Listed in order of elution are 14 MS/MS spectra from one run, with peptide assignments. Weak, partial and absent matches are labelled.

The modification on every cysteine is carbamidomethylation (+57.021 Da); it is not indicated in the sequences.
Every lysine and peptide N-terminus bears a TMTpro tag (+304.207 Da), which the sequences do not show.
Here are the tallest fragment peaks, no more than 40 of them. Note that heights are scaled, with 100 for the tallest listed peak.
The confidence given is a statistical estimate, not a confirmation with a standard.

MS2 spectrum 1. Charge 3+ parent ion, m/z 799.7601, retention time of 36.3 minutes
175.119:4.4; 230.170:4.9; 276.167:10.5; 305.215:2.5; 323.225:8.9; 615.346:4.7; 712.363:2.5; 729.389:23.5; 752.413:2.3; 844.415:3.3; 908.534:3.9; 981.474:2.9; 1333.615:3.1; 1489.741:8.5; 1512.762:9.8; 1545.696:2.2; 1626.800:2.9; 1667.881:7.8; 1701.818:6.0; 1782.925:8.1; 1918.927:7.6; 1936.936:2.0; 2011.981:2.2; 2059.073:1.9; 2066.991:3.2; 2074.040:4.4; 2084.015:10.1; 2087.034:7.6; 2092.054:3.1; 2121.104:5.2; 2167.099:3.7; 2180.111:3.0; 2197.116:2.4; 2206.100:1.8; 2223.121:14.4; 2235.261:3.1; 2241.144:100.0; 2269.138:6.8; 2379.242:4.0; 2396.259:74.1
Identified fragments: no assignments
Peptide call: none found

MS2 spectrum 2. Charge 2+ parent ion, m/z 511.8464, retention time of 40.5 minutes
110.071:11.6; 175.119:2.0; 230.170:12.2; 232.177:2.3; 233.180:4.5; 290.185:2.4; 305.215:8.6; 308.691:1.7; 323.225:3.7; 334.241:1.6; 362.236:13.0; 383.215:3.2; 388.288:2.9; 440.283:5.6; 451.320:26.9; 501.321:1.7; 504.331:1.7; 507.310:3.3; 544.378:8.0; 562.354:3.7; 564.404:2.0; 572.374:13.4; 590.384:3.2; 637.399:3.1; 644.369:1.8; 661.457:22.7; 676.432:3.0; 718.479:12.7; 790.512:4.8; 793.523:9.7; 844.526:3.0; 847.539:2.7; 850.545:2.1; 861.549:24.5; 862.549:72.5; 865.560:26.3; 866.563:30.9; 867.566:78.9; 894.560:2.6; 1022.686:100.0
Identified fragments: no assignments
Peptide call: none found

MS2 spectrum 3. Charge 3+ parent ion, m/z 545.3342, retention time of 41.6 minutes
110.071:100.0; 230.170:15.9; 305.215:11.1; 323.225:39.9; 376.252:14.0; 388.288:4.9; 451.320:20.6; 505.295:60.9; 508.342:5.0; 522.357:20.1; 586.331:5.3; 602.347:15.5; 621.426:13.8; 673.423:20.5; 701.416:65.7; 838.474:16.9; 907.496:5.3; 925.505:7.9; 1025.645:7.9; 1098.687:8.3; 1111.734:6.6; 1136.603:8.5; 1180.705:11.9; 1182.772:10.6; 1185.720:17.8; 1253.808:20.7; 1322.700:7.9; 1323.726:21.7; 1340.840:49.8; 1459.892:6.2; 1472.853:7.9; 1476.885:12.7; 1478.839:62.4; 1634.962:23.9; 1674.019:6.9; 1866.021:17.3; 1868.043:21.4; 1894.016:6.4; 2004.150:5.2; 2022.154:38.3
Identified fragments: 305.215 = cleaved tag, 376.252 = b1, 602.347 = b3, 673.423 = a4, 701.416 = b4, 1459.892 = b8
Peptide call: APEVQTPKR (0.30); else other (0.70)

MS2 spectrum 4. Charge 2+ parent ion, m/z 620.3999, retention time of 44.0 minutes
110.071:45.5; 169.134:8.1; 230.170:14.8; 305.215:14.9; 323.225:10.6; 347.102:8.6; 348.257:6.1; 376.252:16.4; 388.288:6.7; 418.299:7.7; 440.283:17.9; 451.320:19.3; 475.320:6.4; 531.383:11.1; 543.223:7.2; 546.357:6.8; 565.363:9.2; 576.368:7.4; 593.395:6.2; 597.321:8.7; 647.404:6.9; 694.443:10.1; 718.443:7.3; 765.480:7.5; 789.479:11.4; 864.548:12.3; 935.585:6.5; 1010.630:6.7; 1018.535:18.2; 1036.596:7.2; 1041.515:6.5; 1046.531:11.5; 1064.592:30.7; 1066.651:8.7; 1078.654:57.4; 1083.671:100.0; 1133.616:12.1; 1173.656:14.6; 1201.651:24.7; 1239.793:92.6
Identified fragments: 305.215 = cleaved tag, 348.257 = a1, 376.252 = b1, 451.320 = y1, 546.357 = b3, 576.368 = y3-NH3, 593.395 = y3, 647.404 = b4, 694.443 = y4, 718.443 = b5, 789.479 = b6, 864.548 = y6, 1239.793 = precursor
Peptide call: AGITAAK (0.65); else AGLTAAK (0.05); else other (0.30)
Leucine and isoleucine cannot be told apart here.

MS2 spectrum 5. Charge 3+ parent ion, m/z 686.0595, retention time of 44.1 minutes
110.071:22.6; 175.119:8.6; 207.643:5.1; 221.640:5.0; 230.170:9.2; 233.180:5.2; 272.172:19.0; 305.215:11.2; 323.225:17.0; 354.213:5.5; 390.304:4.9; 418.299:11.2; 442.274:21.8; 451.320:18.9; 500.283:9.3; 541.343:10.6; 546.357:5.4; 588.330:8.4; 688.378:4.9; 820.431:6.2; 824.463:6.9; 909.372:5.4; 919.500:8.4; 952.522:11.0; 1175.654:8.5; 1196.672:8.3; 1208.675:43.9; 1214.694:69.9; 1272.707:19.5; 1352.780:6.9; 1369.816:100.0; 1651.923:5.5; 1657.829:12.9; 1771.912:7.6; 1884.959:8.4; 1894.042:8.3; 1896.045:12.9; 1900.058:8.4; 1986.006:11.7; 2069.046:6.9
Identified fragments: no assignments
Peptide call: unidentified

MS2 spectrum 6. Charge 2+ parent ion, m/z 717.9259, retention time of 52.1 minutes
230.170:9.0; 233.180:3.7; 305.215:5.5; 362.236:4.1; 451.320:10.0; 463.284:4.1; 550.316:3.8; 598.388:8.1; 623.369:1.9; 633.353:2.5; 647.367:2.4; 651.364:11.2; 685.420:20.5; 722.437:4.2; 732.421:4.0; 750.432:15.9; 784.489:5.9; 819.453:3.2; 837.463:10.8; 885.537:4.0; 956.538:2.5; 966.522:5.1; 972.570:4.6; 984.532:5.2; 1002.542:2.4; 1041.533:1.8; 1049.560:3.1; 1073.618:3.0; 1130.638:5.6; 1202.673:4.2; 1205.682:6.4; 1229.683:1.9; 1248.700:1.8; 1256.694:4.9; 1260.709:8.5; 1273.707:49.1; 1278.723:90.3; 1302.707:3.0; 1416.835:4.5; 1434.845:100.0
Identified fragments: 305.215 = cleaved tag, 362.236 = b1, 451.320 = y1, 463.284 = b2, 550.316 = b3, 598.388 = y2, 623.369 = a4, 633.353 = b4-H2O, 651.364 = b4, 685.420 = y3, 722.437 = a5, 732.421 = b5-H2O, 750.432 = b5, 784.489 = y4, 819.453 = b6-H2O, 837.463 = b6, 885.537 = y5, 956.538 = a7, 966.522 = b7-H2O, 972.570 = y6, 984.532 = b7, 1073.618 = y7, 1434.845 = precursor
Peptide call: GTSTVSFK (0.99)

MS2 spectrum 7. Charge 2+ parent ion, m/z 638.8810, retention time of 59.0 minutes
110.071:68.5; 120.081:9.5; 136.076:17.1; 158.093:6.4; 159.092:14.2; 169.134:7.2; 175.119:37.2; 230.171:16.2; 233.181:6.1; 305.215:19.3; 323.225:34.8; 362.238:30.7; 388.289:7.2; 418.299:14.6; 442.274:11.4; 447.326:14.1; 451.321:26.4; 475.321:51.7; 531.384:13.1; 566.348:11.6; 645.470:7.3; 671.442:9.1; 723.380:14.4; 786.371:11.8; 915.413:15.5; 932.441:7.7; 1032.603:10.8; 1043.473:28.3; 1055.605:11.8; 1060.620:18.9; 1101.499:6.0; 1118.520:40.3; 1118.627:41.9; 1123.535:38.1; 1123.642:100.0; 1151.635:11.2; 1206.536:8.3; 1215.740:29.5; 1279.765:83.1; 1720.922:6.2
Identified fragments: no assignments
Peptide call: none found

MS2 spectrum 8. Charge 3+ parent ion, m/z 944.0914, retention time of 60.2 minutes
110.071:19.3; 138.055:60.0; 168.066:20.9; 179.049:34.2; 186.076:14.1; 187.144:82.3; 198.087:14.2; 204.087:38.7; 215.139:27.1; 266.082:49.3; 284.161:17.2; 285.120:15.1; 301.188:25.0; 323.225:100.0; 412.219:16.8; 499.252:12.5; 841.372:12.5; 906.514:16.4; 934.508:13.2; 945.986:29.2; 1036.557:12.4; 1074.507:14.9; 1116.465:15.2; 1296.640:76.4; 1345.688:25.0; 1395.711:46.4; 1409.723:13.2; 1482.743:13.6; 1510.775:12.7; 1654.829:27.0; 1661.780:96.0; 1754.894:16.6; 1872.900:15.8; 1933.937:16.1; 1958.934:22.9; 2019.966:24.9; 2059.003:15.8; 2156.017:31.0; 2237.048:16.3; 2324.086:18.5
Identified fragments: no assignments
Peptide call: not identified

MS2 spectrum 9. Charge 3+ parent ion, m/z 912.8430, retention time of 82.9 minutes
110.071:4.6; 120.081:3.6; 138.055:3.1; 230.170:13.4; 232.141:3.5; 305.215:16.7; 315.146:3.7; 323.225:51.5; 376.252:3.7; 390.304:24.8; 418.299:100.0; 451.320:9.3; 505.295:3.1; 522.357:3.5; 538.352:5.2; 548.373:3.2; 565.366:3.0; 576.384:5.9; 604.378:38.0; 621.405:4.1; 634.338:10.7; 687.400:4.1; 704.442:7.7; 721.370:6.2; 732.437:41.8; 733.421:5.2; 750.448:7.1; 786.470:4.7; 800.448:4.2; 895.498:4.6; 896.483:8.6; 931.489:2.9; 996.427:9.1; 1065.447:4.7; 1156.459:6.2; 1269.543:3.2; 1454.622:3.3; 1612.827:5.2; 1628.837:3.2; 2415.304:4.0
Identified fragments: no assignments
Peptide call: no reliable match

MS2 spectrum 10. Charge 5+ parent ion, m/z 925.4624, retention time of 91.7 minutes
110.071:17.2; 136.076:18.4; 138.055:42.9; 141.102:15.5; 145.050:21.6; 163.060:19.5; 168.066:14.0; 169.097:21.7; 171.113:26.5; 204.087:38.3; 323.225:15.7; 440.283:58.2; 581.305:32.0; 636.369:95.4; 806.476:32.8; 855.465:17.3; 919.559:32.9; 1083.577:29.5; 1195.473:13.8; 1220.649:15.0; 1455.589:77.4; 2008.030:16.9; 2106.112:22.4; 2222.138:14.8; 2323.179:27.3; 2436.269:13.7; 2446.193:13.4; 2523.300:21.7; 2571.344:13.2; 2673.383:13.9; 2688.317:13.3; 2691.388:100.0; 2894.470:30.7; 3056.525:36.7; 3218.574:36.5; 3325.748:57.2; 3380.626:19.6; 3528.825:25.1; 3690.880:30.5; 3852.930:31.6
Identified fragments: no assignments
Peptide call: no reliable match

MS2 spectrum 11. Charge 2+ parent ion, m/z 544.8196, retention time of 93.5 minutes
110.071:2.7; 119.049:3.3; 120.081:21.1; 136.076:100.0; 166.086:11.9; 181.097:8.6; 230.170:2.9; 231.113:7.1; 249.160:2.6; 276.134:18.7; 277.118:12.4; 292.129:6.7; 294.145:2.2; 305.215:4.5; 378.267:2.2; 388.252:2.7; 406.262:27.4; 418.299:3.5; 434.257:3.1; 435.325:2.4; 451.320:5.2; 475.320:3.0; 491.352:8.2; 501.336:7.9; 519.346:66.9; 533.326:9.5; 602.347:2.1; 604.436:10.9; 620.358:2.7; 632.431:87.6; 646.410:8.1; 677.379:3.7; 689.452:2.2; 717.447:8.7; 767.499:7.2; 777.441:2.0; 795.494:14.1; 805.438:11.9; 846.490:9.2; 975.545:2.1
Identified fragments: no assignments
Peptide call: unidentified

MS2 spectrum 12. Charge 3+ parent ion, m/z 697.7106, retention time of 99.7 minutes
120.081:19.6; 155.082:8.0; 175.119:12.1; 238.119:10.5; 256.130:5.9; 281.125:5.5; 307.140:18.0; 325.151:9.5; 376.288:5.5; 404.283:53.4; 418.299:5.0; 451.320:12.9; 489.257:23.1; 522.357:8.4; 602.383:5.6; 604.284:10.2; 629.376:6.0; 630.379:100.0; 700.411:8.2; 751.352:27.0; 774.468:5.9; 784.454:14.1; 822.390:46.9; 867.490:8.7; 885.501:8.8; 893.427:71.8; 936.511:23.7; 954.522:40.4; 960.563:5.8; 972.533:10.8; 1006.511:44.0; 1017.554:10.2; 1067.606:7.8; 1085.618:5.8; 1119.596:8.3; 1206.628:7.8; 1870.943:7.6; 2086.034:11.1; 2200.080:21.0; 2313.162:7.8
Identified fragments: no assignments
Peptide call: none found

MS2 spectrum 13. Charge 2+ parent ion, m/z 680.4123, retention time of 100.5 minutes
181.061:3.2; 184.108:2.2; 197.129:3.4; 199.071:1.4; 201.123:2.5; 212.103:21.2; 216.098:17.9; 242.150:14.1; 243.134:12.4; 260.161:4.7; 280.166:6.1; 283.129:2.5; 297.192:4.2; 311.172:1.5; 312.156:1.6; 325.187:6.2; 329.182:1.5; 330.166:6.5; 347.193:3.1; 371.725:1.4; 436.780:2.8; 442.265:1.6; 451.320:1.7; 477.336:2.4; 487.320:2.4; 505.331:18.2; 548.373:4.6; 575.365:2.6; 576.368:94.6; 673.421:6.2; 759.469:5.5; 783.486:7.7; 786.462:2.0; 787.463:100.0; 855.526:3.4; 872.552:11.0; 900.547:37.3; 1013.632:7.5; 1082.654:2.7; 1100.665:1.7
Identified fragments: no assignments
Peptide call: unassigned

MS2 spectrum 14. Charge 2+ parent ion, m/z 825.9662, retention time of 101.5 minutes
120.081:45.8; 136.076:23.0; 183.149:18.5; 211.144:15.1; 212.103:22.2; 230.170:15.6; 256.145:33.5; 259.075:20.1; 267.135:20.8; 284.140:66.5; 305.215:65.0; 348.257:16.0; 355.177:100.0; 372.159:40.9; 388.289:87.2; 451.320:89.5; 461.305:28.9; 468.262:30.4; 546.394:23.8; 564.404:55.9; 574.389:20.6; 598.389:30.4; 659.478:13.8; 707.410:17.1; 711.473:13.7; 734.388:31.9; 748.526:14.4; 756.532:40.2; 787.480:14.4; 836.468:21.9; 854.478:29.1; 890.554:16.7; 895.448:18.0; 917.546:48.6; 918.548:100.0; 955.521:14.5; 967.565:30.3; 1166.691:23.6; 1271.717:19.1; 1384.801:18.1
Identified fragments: no assignments
Peptide call: no reliable match

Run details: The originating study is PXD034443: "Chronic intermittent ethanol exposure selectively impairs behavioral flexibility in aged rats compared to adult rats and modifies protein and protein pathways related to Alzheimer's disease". Source species: Rattus norvegicus. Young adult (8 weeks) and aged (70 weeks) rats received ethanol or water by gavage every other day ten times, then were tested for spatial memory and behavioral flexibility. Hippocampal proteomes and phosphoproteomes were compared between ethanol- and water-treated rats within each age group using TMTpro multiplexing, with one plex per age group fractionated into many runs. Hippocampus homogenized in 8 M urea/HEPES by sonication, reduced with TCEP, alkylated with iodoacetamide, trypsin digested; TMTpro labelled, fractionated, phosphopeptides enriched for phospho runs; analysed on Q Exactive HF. The protease here was trypsin. Measured on Q Exactive HF.